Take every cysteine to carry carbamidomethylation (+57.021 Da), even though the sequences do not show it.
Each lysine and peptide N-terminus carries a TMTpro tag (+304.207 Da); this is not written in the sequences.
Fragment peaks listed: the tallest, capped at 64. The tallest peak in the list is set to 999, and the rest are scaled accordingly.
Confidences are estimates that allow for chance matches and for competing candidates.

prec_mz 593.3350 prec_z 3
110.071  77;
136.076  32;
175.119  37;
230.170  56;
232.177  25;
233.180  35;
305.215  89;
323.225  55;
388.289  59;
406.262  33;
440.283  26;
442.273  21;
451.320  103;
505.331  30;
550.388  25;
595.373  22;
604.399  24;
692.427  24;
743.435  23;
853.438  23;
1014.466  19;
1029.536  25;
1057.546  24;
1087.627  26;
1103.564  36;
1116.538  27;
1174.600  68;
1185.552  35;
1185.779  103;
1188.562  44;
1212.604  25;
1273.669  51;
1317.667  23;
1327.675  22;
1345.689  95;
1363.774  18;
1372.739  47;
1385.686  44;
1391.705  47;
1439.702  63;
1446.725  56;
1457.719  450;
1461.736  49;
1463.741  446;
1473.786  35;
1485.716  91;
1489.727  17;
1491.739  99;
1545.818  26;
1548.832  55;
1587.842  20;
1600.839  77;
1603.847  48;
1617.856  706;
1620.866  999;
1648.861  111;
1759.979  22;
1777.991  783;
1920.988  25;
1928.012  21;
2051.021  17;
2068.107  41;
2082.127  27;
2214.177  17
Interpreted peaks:
| m/z | ion |
|---|---|
| 451.32 | y1 +K |
| 1103.56 | y8 |
| 1174.60 | y9 +A |
| 1273.67 | y10 +V |
| 1372.74 | y11 +V |
| 406.26 | b1 +T |
| 505.33 | b2 +V |
| 604.40 | b3 +V |
| 1057.55 | b8 |
| 1327.68 | b11 +AAQ |
| 1777.99 | p |
| 305.22 | whole tag |
Sequence: TVVAGSSEAAQK plus a sodium ion in place of a proton (+21.982 Da), site not determined
Match confidence: possible
Next best: -
Measured neutral mass: 1776.983 Da

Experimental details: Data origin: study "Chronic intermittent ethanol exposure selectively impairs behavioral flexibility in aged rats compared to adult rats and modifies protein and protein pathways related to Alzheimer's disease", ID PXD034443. This sample is of Rattus norvegicus origin. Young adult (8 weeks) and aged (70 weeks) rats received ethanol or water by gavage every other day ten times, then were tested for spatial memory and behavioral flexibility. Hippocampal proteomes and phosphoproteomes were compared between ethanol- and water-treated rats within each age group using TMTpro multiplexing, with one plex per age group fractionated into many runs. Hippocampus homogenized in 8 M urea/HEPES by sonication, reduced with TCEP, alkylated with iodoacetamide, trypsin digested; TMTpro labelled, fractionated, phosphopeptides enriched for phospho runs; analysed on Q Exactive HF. Experimental condition: material: hippocampus; time: aged (70 weeks old at start); tmt mix: ethanol gavage and water gavage rats; fraction: 2. Protein digestion was performed with trypsin. Recorded on Q Exactive HF.